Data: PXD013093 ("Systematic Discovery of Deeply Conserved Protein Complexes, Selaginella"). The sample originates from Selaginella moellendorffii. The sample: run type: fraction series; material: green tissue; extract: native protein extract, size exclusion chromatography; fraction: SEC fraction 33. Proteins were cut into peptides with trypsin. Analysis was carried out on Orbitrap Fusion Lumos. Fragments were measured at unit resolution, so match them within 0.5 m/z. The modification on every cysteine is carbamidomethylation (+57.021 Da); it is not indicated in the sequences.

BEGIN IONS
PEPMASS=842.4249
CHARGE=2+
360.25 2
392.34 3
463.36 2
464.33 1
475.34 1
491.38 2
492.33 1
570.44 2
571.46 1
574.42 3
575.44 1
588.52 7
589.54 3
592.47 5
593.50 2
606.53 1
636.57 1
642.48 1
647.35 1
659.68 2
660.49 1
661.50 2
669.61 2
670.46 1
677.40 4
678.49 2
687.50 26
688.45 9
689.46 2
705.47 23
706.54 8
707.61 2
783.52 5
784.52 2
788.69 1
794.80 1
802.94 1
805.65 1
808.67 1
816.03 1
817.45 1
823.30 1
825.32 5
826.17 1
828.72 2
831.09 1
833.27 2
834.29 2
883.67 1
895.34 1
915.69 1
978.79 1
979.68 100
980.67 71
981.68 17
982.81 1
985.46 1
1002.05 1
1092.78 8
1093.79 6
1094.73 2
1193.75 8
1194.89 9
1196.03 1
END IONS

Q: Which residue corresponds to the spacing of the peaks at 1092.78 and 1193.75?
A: Difference 100.97, in line with threonine (T) (residue mass 101.05).

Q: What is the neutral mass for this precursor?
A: The expression (m/z − 1.00728) × 2 evaluates to 1682.835 Da.

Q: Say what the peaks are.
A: y7 (783.52) | y9 +PV (979.68) | y10 +I (1092.78) | y11 +T (1193.75) | b3 +YLD (392.34) | b5 +VT (592.47) | b6 +I (705.47) | y11-H2O++ (588.52) | b5-H2O (574.42) | b6-H2O (687.50) | a6 (677.40) | b5-H2O 13C (575.44) | b5 13C (593.50) | b6-H2O 13C (688.45) | b6 13C (706.54) | y9 13C (980.67) | y10 13C (1093.79)

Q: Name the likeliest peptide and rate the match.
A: YLDVTIPVFM[Oxidation]GADAR
Assignment confidence: 99%

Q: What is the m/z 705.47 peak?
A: Assignment for m/z 705.47: b6, i.e. the first 6 residues (YLDVTI), charge 1+.

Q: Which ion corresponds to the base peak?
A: That peak, m/z 979.68, is y9: the last 9 residues (PVFMGADAR), charge 1+.

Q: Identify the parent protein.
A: Laminin G domain-containing protein (SELMODRAFT_445106, D8SFM0), residues 697 to 711 (other genes whose proteins hold it: 4).

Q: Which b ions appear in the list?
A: b3, b5 and b6.